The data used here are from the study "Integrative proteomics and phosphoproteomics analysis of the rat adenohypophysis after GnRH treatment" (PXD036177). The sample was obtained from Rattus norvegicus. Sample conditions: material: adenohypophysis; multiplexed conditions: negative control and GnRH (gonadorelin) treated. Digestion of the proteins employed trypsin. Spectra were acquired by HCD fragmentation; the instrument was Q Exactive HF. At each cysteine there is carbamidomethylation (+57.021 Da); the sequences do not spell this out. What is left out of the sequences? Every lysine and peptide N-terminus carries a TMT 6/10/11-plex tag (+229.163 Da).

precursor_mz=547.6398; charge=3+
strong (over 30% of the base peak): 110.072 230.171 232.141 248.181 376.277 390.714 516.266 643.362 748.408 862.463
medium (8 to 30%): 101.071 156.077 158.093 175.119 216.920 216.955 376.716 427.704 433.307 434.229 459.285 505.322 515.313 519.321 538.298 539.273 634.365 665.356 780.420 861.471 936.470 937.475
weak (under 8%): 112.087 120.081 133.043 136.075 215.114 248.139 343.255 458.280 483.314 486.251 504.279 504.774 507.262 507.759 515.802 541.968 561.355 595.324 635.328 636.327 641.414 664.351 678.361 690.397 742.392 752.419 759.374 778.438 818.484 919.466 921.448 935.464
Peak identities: 110.072 [Imm-H] | 643.362 [b4] | 390.714 [b5^2] | 230.171 [whole tag] | 376.277 [y1] | 748.408 [y4] | 780.420 [b5] | 505.322 [y2] | 634.365 [y3] | 504.279 [b7^2] | 541.968 [precursor-NH3^3]
Rank 1: NIGEHINEEK
Assignment confidence: very strong
PTMs: only the fixed ones
Error: +2.5 ppm
Explained intensity: 37%
Backbone bonds with an ion: 6 of 9
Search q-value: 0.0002
Source protein: Ribonuclease L (2',5'-oligoisoadenylate synthetase-dependent) (Rnasel, A6ICV9)
Taxon: Rattus norvegicus
Order taken from the database: N1-E4